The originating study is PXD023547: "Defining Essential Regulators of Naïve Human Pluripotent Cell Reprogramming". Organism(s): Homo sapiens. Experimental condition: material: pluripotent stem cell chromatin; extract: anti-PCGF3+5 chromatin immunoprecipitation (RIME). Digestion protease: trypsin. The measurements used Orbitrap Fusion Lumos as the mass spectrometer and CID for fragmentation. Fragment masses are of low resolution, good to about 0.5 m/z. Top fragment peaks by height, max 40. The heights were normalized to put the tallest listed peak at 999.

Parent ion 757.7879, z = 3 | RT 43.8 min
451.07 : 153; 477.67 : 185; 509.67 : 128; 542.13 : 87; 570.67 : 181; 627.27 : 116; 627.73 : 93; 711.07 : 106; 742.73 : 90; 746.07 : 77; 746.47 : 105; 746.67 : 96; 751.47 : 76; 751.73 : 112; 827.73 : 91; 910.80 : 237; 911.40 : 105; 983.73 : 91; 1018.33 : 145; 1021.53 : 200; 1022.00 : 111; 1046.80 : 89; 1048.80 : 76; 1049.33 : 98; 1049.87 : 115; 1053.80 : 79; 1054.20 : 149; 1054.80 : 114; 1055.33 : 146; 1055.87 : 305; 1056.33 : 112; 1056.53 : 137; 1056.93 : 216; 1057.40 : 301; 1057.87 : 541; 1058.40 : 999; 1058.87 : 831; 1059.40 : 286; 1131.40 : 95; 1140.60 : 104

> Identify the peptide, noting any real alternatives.
(+304.21)-PSQSTNVLGEAK(+304.21)K(+304.21) (prob. 0.99)

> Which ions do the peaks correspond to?
* 509.67 = b7^2
* 627.27 = y6^2
* 911.40 = b12^2
* 1140.60 = y5

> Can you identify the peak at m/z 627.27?
The identity of the m/z 627.27 peak is y6^2: the last 6 residues (LGEAKK), charge 2+.

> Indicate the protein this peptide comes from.
Immunoglobulin G-binding protein A (spa, P38507, Staphylococcus aureus), residues 133 to 145.